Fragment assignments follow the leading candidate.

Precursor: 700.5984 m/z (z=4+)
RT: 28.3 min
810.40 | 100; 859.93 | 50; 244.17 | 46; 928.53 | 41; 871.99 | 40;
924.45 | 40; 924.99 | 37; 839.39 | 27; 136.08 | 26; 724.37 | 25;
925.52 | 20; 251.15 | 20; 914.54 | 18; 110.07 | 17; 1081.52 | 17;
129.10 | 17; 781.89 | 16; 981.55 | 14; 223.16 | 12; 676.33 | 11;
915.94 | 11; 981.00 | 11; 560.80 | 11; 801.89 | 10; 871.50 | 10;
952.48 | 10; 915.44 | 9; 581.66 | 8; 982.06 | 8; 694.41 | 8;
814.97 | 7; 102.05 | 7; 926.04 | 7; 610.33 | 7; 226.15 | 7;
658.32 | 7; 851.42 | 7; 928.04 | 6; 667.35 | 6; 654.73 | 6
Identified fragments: 560.80 (y9++) | 610.33 (y10++ +V) | 667.35 (y11++ +N) | 724.37 (y12++ +N) | 781.89 (y13++ +D) | 810.40 (y14++ +G) | 859.93 (y15++ +V) | 924.45 (y16++ +E) | 981.00 (y17++ +L) | 676.33 (b6) | 839.39 (b7 +Y) | 952.48 (b8 +L) | 1081.52 (b9 +E) | 801.89 (y14-NH3++) | 851.42 (y15-NH3++) | 915.94 (y16-NH3++) | 658.32 (b6-H2O) | 102.05 (E immonium) | 136.08 (Y immonium)
Suggested sequence: YKGEPTYLEVGDNNVFRENATINR
P(correct): 90%
Molecular formula: C122H187N35O41
Calculated mass: 2798.3624 Da
Error: +0.8 ppm
Bonds covered: 10 of 23
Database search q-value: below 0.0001
Protein match: Acyl-[acyl-carrier-protein]--UDP-N-acetylglucosamine O-acyltransferase (lpxA, B2ULY0)
Protein's organism: Akkermansia muciniphila
Neutral mass: 2798.364 Da

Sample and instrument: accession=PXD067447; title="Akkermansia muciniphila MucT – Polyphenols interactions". Species of origin: Akkermansia muciniphila ATCC BAA-835. Conditions of this sample: strain: MucT (ATCC BAA-835); material: cells; medium: basal medium; treatment: vehicle control; time: 21 h. Enzyme: trypsin. The instrument in this experiment was Orbitrap Exploris 480; ions were fragmented by HCD.